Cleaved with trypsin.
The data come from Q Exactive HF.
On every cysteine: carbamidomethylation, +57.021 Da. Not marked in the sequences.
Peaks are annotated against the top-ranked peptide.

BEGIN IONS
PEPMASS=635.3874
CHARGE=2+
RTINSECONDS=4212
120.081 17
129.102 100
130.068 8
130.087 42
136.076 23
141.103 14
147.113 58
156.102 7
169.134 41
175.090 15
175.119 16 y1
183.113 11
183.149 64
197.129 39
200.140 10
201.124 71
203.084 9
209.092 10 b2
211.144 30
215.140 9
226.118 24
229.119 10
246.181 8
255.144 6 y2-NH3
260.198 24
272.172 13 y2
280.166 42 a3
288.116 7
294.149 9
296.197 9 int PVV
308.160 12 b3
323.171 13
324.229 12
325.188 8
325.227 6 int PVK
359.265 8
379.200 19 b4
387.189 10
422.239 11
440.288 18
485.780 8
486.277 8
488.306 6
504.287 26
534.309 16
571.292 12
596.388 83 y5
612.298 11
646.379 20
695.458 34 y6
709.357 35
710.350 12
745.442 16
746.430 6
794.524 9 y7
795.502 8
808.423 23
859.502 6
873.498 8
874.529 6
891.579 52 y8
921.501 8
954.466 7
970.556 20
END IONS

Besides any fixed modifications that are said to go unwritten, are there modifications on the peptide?
Yes (cyclisation to pyroglutamate on the N-terminus).

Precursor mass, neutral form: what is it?
Using (m/z − 1.00728) × 2, the mass is 1268.760 Da.

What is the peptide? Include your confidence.
#1 [-17.0265]-QPVAPVVPVKPR (confidence 99%)
Likely interfering peptide: MAPPQVSAEVLK (2+), giving 147.113: y1 | 203.084: b2 | 260.198: y2 | 359.265: y3 | 488.306: y4 | 646.379: y6 | 745.442: y7 | 970.556: y9